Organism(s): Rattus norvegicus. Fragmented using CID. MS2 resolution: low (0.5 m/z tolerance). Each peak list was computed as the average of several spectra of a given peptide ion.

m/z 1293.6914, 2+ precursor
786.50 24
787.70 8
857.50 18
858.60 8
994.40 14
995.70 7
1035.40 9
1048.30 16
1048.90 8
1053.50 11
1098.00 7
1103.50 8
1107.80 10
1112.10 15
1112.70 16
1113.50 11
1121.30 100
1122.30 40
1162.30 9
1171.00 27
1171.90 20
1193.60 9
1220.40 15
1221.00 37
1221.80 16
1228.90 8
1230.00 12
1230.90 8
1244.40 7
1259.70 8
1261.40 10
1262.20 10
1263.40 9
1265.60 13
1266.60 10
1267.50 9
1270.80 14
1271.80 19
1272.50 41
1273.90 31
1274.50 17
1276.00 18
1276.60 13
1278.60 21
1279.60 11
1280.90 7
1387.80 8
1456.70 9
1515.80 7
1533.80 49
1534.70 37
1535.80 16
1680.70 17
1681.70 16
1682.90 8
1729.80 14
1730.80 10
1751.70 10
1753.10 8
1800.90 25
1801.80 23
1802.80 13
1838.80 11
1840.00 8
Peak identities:
| m/z | ion |
|---|---|
| 786.50 | y6 |
| 857.50 | y7 |
| 994.40 | y8 |
| 1107.80 | y9 |
| 1533.80 | y13 |
| 1680.70 | y14 |
| 1751.70 | y15 |
| 1838.80 | y16 |
| 1121.30 | y20^2+ |
| 1244.40 | y22^2+ |
| 1053.50 | b10 |
| 1729.80 | b16 |
| 1800.90 | b17 |
| 1515.80 | y13-H2O |
| 1035.40 | b10-H2O |
| 1221.00 | b22^2+ or y10 |
| 858.60 | y7 isotope |
| 1534.70 | y13 isotope |
| 1681.70 | y14 isotope |
| 1730.80 | b16 isotope |
| 1801.80 | b17 isotope |
| 1840.00 | y16 isotope |
Top candidate: VFVPTGFSAFPSELLHAPEKWVK, 0.99
Mods: none
Molecular formula: C126H184N28O31
Monoisotopic mass: 2585.3682 Da
Intensity explained: 44%
Source protein: Epoxide hydrolase 1 (Ephx1, P07687)
Protein's organism: Rattus norvegicus
Order not fixed by the main ion series: F2-V3, P4-F7, P11-L14, P18-K23